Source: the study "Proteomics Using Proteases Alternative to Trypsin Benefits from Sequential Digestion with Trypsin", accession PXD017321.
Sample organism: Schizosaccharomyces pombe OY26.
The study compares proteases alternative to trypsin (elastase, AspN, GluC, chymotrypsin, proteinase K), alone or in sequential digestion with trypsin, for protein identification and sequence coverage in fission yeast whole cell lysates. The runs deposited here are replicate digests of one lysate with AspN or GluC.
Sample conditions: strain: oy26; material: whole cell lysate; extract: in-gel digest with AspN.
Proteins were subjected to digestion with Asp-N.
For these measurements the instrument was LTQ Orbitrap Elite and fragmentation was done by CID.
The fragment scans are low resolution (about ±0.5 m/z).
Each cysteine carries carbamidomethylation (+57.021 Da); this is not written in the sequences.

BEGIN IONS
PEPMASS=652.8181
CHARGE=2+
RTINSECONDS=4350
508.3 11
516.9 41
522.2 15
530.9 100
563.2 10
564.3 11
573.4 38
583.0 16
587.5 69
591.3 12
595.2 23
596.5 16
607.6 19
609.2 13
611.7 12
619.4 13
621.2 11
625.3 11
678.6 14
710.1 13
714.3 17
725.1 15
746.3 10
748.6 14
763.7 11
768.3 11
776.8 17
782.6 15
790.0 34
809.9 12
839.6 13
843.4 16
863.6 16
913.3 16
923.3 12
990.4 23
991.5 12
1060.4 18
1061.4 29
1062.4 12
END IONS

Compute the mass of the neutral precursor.
1303.622 Da, where the mass equals 2 times (m/z − 1.00728).

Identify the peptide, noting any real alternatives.
DKAFESNMHII
Certainty: confident

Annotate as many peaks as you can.
- 530.9: b9++
- 587.5: b10++
- 591.3: b5
- 714.3: y6
- 843.4: y7
- 923.3: b8
- 990.4: y8
- 991.5: y8 isotope
- 1060.4: b9
- 1061.4: y9
- 1062.4: y9 isotope